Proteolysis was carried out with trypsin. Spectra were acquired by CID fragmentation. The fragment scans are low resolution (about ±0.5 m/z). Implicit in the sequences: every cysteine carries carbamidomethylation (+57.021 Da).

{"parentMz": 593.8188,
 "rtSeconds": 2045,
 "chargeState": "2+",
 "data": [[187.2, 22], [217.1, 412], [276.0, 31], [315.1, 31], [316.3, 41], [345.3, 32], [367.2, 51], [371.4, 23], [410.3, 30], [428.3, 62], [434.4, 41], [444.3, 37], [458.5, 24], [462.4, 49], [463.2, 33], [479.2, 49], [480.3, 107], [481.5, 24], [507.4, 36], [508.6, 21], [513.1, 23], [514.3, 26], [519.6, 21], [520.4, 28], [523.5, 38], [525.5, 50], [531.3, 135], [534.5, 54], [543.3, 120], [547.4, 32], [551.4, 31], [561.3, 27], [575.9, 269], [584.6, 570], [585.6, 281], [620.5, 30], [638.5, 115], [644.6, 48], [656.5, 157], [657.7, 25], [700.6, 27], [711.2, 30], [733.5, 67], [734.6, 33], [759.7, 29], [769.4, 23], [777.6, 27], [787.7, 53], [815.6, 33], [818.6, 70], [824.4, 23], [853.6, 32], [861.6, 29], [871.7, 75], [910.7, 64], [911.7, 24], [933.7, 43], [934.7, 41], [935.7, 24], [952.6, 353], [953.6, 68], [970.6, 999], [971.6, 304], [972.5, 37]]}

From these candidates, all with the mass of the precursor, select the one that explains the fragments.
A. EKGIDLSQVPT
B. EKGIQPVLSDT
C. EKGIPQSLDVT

EKGIDLSQVPT, option A. Matched b and y ions stand at 13 for A, 5 for B and 6 for C.

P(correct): 99%
Fragment matches: 217.1 -> y2; 316.3 -> y3; 410.3 -> b4-H2O; 428.3 -> b4; 444.3 -> y4; 514.3 -> y5-NH3; 531.3 -> y5; 543.3 -> b5; 584.6 -> precursor-H2O^2; 638.5 -> b6-H2O; 644.6 -> y6; 656.5 -> b6; 853.6 -> b8-H2O; 871.7 -> b8; 952.6 -> b9-H2O; 970.6 -> b9; 971.6 -> b9 isotope